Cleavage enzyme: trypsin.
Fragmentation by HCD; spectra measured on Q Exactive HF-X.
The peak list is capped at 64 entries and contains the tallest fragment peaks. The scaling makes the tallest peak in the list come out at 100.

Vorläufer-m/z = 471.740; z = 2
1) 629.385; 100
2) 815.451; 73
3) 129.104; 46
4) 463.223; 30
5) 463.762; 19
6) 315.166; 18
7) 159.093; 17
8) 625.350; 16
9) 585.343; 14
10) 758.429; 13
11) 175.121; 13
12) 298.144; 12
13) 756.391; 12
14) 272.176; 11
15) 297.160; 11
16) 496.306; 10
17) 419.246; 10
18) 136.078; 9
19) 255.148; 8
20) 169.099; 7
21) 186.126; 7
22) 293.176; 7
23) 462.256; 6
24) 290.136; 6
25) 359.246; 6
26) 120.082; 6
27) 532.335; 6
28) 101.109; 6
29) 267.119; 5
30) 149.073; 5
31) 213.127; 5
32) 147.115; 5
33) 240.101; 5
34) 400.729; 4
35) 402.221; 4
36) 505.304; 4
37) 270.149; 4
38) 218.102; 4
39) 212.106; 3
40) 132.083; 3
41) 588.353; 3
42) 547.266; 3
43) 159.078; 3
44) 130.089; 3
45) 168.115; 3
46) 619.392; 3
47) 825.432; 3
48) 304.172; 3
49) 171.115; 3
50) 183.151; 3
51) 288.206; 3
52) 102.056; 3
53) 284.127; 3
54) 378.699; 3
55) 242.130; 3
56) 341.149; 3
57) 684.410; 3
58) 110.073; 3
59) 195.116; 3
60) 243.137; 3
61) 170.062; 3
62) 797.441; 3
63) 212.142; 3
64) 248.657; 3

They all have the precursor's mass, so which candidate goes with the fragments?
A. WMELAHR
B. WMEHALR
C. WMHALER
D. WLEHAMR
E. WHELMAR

The answer is B, WMEHALR.

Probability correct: 99%
Assignments: 102.056 -> Imm-E, 110.073 -> Imm-H, 159.093 -> Imm-W, 175.121 -> y1, 248.657 -> y4++, 288.206 -> y2, 290.136 -> a2, 304.172 -> y5-H2O++, 359.246 -> y3, 378.699 -> y6++, 463.223 -> parent-NH3++, 496.306 -> y4, 625.350 -> y5, 756.391 -> y6
Further peaks fit a co-eluting peptide: KGEPIFPR, charge 2, m/z 472.28; its peaks: 186.126 -> b2, 272.176 -> y2, 419.246 -> y3, 532.335 -> y4, 629.385 -> y5, 758.429 -> y6, 815.451 -> y7